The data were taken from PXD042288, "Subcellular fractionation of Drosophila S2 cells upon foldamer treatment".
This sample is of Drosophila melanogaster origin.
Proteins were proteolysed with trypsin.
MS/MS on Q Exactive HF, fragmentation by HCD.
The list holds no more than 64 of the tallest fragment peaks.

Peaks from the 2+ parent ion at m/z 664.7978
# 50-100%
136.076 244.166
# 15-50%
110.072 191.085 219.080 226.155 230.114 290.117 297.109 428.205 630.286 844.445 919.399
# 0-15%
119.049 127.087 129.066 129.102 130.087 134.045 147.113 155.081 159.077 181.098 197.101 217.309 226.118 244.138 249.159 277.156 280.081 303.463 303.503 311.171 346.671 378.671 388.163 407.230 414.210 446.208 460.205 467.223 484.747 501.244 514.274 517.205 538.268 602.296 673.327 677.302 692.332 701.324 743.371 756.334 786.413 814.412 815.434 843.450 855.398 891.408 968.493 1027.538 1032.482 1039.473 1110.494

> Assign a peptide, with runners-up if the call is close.
M[Oxidation]AAIESHYIYD
Certainty: near certain

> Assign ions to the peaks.
110.072 (imm H), 134.045 (y1+), 136.076 (imm Y), 155.081 (b2-CH4SO+), 191.085 (a2+), 219.080 (b2+), 226.118 (b3-CH4SO+), 249.159 (YI-CO internal), 277.156 (YI internal), 290.117 (b3+), 297.109 (y2+), 378.671 (b7++), 388.163 (SHY internal), 414.210 (HYI internal), 460.205 (b8++), 467.223 (IESH internal), 501.244 (SHYI internal), 517.205 (ESHY internal), 692.332 (b7-CH4SO+), 756.334 (b7+), 855.398 (b8-CH4SO+), 891.408 (a8+), 919.399 (b8+), 1032.482 (b9+), 1039.473 (y8+)

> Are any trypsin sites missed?
No, none.

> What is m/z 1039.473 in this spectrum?
At m/z 1039.473 the ion is y8+, which denotes the last 8 residues (IESHYIYD), charge 1+.

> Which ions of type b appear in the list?
b2, b3, b7, b8 and b9.